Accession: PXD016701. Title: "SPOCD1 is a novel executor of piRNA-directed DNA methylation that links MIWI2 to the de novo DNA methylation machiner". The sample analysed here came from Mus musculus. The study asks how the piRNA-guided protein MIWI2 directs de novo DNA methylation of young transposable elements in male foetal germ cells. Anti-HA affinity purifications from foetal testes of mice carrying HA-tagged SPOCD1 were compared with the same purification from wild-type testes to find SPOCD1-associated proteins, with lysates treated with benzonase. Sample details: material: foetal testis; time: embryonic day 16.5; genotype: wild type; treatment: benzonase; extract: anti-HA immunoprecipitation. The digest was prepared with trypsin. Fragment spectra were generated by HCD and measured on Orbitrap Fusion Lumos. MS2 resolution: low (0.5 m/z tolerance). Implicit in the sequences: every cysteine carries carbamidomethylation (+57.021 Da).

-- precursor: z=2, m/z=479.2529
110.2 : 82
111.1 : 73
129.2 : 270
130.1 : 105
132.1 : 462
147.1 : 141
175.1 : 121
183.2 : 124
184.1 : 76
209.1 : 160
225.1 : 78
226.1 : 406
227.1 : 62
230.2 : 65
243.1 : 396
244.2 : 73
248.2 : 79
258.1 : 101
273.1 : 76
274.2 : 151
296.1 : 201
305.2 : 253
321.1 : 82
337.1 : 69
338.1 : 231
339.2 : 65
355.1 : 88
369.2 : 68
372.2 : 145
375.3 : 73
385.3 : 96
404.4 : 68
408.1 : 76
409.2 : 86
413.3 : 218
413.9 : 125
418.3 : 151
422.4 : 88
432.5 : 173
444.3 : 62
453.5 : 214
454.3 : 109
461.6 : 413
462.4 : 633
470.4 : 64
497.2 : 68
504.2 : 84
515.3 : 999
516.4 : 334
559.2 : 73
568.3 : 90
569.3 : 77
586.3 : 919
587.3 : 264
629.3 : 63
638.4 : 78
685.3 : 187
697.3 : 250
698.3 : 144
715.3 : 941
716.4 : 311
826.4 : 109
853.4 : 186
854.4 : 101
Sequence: NQEAPLGTK
Conf.: confident
PTMs: none; Elemental formula: C40H68N12O15; Mass error: -1.5 ppm; Explained intensity: 55%; Cleavages seen: 8 of 8; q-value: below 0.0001; Neutral mass: 956.491 Da; Order not fixed by the main ion series: none
Peak assignments:
mz,ion
129.2,y1-H2O
147.1,y1
225.1,b2-H2O
226.1,b2-NH3
230.2,y2-H2O
243.1,b2
248.2,y2
258.1,y5^2
305.2,y3
355.1,b3-NH3
372.2,b3
418.3,y4
422.4,y8^2
470.4,p-H2O^2
497.2,y5-H2O
515.3,y5
516.4,y5 isotope
568.3,y6-H2O
586.3,y6
587.3,y6 isotope
697.3,y7-H2O
698.3,y7-H2O isotope
715.3,y7
716.4,y7 isotope
826.4,y8-NH3